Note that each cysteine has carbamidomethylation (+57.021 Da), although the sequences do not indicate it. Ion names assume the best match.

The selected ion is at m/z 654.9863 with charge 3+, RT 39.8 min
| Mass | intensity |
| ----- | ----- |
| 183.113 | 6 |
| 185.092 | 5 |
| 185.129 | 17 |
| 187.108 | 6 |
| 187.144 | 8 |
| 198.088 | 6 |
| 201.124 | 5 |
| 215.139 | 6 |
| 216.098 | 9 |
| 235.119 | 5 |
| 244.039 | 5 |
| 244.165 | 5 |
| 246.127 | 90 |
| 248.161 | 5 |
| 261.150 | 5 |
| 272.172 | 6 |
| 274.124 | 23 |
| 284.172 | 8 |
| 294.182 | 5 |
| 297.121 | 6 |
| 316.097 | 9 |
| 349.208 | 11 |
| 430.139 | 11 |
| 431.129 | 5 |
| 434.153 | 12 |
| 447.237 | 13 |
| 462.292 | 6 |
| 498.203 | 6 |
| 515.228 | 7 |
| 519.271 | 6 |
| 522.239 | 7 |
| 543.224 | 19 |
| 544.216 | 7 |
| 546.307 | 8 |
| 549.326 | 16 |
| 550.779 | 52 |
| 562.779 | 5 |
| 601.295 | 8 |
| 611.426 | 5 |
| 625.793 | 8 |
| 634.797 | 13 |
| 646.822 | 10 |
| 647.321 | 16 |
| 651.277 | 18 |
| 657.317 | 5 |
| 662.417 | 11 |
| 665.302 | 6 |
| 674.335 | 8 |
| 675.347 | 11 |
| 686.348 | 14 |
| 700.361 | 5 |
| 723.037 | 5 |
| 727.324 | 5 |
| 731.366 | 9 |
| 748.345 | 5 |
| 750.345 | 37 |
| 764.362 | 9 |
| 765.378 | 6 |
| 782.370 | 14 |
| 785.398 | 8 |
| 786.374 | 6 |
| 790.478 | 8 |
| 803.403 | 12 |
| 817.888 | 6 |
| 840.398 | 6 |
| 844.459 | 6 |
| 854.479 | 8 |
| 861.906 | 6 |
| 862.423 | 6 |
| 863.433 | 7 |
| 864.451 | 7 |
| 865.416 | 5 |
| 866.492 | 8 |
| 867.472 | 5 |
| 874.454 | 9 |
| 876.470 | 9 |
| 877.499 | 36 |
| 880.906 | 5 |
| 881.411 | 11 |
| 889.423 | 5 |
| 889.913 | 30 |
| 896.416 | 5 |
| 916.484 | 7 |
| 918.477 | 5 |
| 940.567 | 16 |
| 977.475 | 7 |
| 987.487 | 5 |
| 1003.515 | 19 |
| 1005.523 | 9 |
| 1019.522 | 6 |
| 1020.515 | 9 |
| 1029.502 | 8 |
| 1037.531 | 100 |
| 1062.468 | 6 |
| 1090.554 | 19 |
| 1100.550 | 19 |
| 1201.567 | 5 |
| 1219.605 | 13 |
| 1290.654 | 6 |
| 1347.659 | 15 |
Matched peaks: b(2) = 185.129; int(GSA-H2O) = 198.088; int(GSA) = 216.098; y(2) = 284.172; y(3) = 447.237; y(4) = 546.307; y(10)-H2O++ = 601.295; y(12)++ = 674.335; y(5) = 675.347; y(14)++ = 782.370; y(6)-H2O = 785.398; y(6)-NH3 = 786.374; y(6) = 803.403; y(15)++ = 817.888; y(17)-H2O++ = 880.906; y(17)-NH3++ = 881.411; y(17)++ = 889.913; y(7) = 916.484; y(8) = 1003.515; y(9) = 1090.554; y(10) = 1219.605; y(12) = 1347.659
Interpretation: AIGSASEGAQ[Deamidated]SSLQEVYHK (almost certain, 99%)
PTMs: deamidation on Q10; Formula: C83H131N23O32; Explained intensity: 22%; Source protein: Proteasome subunit alpha type-5 (PSMA5, P28066); Residues: 169-187; Order taken from the database: A1-I2, G3-S4, S6-E7, G8-A9, H18-K19

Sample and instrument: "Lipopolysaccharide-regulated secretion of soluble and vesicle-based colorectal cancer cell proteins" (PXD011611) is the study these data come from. This one is from Homo sapiens. The peptides result from digestion with trypsin. The peptide ions were fragmented by HCD; the mass spectrometer was Q Exactive.